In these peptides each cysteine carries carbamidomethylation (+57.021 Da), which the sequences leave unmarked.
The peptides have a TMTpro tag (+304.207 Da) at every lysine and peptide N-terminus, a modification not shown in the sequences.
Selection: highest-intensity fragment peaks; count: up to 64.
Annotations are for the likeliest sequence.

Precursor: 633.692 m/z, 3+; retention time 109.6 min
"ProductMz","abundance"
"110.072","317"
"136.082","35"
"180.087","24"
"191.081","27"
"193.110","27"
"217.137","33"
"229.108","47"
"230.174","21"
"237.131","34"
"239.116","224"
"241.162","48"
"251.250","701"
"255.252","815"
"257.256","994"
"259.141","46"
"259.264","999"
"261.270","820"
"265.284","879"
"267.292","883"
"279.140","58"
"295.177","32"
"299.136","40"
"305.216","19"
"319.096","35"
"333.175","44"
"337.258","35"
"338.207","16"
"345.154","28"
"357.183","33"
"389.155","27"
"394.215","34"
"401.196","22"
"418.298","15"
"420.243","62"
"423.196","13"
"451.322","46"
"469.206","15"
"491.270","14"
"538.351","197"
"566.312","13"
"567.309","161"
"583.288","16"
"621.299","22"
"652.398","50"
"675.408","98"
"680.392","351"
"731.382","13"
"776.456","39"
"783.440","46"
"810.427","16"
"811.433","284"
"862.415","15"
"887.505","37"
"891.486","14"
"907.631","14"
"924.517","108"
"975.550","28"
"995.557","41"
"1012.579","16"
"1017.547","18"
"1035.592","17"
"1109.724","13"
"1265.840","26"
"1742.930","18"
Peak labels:
110.072  immonium H
305.216  cleaved tag
338.207  y3(2+)
420.243  b1
451.322  y1
538.351  y2
567.309  b2
652.398  a3
675.408  y3
680.392  b3
776.456  y4
783.440  a4
811.433  b4
924.517  b5
975.550  y6
995.557  b6
Likeliest peptide: DFLMLAQTHSK (firm, 99%)
Modified residues: only the fixed ones
Molecular formula: C73[13C]14H141N17[15N]4O23S
Calculated monoisotopic mass: 1898.0581 Da
Bond coverage: 10 of 10
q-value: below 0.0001
Precursor neutral mass: 1898.054 Da

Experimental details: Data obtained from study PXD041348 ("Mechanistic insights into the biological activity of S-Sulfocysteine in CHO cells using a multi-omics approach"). Sample origin: Cricetulus griseus. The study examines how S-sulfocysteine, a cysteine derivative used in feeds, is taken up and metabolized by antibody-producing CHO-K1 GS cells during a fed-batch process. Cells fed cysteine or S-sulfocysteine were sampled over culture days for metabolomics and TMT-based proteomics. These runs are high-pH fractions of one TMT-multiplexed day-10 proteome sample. Sample details: run type: fraction series; strain: CHO-K1 GS; material: cells; extract: tryptic peptides, high pH reversed-phase fraction; fraction: fraction 4. The sample was digested using trypsin. The spectra were recorded on timsTOF Pro.